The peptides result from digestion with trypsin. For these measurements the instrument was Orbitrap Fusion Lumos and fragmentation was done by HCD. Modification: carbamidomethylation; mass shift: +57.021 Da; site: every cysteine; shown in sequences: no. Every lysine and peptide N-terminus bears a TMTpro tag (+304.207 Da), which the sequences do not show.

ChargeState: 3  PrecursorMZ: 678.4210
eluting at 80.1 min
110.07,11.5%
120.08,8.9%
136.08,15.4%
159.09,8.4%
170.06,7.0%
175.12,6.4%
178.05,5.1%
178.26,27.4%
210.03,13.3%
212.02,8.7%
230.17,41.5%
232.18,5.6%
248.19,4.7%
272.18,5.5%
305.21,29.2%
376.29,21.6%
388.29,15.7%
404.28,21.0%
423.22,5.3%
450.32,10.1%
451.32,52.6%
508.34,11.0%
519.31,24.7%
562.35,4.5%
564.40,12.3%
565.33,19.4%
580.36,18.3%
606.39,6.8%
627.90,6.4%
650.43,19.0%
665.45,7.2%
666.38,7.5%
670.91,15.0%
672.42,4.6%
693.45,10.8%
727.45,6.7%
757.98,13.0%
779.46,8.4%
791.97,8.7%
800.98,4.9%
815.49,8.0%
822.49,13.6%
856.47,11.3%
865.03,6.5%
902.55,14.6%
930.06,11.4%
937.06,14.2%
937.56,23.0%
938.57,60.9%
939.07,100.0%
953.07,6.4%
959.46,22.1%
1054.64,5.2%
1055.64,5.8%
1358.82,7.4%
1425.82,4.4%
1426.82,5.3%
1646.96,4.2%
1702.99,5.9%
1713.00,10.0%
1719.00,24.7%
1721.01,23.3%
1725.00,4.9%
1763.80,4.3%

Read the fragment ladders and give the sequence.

The neutral mass of the precursor (m/z 678.4210, 3+) is 2032.241 Da.

Start at 19.018 (water plus a proton) and follow the y series from the C-terminus:
y1 451.32: +432.30 = K(+304.21)
y2 580.36: +129.04 = E
y3 693.45: +113.09 = L/I
y4 822.49: +129.04 = E
How far from the last y ion to MH+? 1210.76 = a gap (residues unknown)

In the b series, reading runs from the N-terminus and begins at a proton (1.007):
b1 404.28: +403.27 = V with the terminal +304.21
b2 519.31: +115.03 = D
b3 666.38: +147.07 = F
b4 779.46: +113.08 = L/I

b 779.46 plus y 822.49 differs from the neutral mass plus two protons by 432.31 = K(+304.21)

The sequence assigned to this spectrum is VDFLKEIEK, and its computed mass is 2032.239 Da. Note that the steps do not separate L from I.

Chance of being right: 0.99
Assignments: {"120.08": "imm. F", "305.21": "intact tag", "376.29": "a1", "404.28": "b1", "451.32": "y1", "519.31": "b2", "562.35": "y2-H2O", "580.36": "y2", "606.39": "b5^2", "627.90": "y5^2", "666.38": "b3", "670.91": "b6^2", "672.42": "parent-H2O^3", "693.45": "y3", "727.45": "b7^2", "757.98": "y7^2", "779.46": "b4", "791.97": "b8^2", "815.49": "y8^2", "822.49": "y4"}